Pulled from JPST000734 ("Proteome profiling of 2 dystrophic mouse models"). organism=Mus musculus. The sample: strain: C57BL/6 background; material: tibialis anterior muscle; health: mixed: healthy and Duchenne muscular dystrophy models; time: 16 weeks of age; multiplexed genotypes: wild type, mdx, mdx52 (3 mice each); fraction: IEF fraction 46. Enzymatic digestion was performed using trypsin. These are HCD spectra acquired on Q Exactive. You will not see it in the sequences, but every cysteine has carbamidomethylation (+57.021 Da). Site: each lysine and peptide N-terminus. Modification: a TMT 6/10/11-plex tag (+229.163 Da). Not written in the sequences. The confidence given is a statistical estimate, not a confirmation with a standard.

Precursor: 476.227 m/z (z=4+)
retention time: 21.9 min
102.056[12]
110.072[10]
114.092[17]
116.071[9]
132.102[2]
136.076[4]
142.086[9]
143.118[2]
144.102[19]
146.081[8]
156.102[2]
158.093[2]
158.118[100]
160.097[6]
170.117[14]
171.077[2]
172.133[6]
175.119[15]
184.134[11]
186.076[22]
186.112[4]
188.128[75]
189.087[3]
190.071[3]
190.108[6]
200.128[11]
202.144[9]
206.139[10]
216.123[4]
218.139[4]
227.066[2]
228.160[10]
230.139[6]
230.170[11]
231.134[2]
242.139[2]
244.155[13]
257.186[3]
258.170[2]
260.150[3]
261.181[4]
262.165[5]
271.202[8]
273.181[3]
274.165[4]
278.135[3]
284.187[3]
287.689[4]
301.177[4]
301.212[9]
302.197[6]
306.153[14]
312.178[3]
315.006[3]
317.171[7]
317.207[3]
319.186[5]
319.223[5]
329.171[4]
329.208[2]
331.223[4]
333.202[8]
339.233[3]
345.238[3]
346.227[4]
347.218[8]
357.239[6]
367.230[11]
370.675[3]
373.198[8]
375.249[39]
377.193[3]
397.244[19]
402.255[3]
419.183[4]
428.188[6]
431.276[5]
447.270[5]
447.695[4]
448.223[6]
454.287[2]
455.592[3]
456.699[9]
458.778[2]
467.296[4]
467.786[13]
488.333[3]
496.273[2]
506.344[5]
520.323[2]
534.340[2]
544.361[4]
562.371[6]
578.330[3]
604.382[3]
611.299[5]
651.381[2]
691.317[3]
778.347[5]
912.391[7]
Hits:
  HEDEDGIVSSEYHR: good
PTMs: only the fixed ones
Chemical formula: C77[13C]4H121N22[15N]O30
Theoretical neutral mass: 1900.8754 Da
Explained intensity: 17%
Backbone bonds with an ion: 10 of 13
From protein: Histidine rich calcium binding protein (Hrc, G5E8J6)
Residues: 142-155
Measured neutral mass: 1900.879 Da
Annotation: 175.12 = y1, 312.18 = y2, 691.32 = y5, 778.35 = y6, 367.23 = b1, 496.27 = b2, 611.30 = b3, 306.15 = b3(2+), 370.68 = b4(2+), 428.19 = b5(2+), 912.39 = b6, 456.70 = b6(2+), 158.09 = y1-NH3, 419.18 = b5-H2O(2+), 447.70 = b6-H2O(2+), 339.23 = a1, 102.06 = Imm-E, 110.07 = Imm-H, 136.08 = Imm-Y, 230.17 = whole tag